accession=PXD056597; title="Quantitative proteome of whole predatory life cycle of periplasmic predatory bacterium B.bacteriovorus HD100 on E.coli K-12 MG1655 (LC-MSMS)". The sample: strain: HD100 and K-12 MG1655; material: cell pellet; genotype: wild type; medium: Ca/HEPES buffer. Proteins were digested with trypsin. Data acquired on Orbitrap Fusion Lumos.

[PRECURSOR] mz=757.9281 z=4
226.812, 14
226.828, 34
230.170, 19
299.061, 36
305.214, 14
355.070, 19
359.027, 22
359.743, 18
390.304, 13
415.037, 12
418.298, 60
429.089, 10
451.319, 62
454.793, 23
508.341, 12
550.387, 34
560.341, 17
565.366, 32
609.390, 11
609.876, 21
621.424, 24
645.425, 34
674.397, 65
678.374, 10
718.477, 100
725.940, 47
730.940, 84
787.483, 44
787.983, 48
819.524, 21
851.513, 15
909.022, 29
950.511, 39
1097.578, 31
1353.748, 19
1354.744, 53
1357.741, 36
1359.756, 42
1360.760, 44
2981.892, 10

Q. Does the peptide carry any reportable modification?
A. Yes, modified as follows: a TMTpro tag on the N-terminus, a TMTpro tag on K3, oxidation on M12, oxidation on M13 and a TMTpro tag on K19.

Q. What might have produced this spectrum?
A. (tmtpro)-GNK(tmtpro)PNVELIQDM(ox)M(ox)VTPAVK(tmtpro) (confident, 99%)

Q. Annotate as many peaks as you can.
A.
m/z 451.319: y1
m/z 550.387: y2
m/z 621.424: y3
m/z 718.477: y4
m/z 359.743: y4(2+)
m/z 819.524: y5
m/z 454.793: b3(2+)
m/z 560.341: b5(2+)
m/z 609.876: b6(2+)
m/z 674.397: b7(2+)
m/z 730.940: b8(2+)
m/z 787.483: b9(2+)
m/z 851.513: b10(2+)
m/z 909.022: b11(2+)
m/z 305.214: intact tag
m/z 787.983: b9(2+) isotope